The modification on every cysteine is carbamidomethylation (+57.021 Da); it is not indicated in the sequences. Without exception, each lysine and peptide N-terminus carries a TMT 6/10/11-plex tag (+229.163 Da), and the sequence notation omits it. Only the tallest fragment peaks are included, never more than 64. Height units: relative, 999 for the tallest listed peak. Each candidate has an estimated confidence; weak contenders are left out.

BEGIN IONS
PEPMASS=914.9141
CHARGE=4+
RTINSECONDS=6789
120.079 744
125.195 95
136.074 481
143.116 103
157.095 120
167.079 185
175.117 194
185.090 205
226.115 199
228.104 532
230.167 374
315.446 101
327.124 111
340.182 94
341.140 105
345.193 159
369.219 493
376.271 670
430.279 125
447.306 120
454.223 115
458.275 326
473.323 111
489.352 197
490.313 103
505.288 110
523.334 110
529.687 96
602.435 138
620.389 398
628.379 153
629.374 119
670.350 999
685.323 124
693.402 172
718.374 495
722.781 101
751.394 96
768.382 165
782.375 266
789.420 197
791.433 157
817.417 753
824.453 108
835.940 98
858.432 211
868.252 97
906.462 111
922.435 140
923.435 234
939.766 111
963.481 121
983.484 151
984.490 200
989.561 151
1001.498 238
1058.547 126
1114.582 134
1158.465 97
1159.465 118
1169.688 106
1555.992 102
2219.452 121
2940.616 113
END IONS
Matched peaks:
175.117,y1
685.323,y5
782.375,y6
345.193,b1
458.275,b2
670.350,b4
817.417,b5
1001.498,b7
1114.582,b8
718.374,y6-CH4SO
922.435,y8-CH4SO
983.484,b7-H2O
430.279,a2
789.420,a5
226.115,int. PAG
341.140,int. DPAG
454.223,int. PAGLD
120.079,immonium F
136.074,immonium Y
230.167,tag ion
Hits:
1. DLPDFPSINVDPAGLDDEDDTSIGM[+15.9949]PSLM[+15.9949]YR (confidence 90%)
Modified residues: oxidation on M25 and oxidation on M29
Formula: C154[13C]4H243N36[15N]O58S2
Precursor mass error: -13.0 ppm
Share of listed intensity explained: 46%
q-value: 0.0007
Protein: Reticulophagy regulator 3 (Retreg3, Q9CQV4)
Position in protein: 329-359
Taxon: Mus musculus
Observed mass: 3655.627 Da
Residues whose order the peaks leave open: P3-D4, P6-S7, N9-M25, S27-Y30

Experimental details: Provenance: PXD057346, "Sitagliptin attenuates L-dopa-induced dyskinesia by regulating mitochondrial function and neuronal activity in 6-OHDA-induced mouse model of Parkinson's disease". Taxon: Mus musculus. The protein sample was treated with trypsin for digestion. How were the spectra acquired? On Orbitrap Exploris 240, using HCD.